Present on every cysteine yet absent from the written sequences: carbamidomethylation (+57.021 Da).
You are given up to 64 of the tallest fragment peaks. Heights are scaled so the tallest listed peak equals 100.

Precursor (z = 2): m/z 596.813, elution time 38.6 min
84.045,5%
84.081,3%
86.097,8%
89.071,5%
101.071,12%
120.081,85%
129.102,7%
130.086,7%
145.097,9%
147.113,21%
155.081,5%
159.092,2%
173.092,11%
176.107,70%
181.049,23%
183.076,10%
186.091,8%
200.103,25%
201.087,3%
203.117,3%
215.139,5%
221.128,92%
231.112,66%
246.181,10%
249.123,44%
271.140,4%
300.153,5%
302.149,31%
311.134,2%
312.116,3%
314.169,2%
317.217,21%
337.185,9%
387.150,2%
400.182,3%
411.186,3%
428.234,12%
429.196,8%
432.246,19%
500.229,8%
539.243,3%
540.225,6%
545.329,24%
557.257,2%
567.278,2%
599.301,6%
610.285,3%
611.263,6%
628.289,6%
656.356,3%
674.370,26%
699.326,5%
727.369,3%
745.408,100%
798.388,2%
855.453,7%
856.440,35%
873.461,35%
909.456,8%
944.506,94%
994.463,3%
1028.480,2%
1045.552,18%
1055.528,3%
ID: FTAQAELDAVK
Confidence in the match: 99%
Chemical formula: C53H85N13O18; Monoisotopic mass: 1191.6136 Da; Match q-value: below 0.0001; Protein match: Uncharacterized protein (SMACR_03465, A0A8S8ZXP4); Measured neutral mass: 1191.611 Da
Ions assigned: y1 at 147.113 | y2 at 246.181 | y3 at 317.217 | y4 at 432.246 | y5 at 545.329 | y6 at 674.370 | y7 at 745.408 | y8 at 873.461 | y9 at 944.506 | y10 at 1045.552 | b2 at 249.123 | y1-18 at 129.102 | y1-17 at 130.086 | y6-18 at 656.356 | y8-18 at 855.453 | y8-17 at 856.440 | y8-18^2+ at 428.234 | b2-18 at 231.112 | b3-18 at 302.149 | a2 at 221.128 | int TA-28 at 145.097 | int TA-18 at 155.081 | int TA at 173.092 | int AE-18 at 183.076 | int AQ at 200.103 | int AE at 201.087 | int AQA at 271.140 | int LDA at 300.153 | int AEL at 314.169 | int AQAE at 400.182 | int AELD at 429.196 | imm(E-18) at 84.045 | imm(K-17) at 84.081 | imm(L/I) at 86.097 | imm(Q) at 101.071 | imm(F) at 120.081

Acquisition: The biological material was derived from Sordaria macrospora. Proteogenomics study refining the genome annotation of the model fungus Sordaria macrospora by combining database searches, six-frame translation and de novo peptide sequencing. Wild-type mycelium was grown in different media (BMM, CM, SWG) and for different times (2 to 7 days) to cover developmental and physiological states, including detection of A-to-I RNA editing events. Conditions of this sample: strain: R19027 (wild type); genotype: wild type; genome: PRJNA391581; material: mycelium; time: 7 days; medium: BMM liquid medium; method: trypsin digestion, pH 8. Proteins were cut into peptides with trypsin.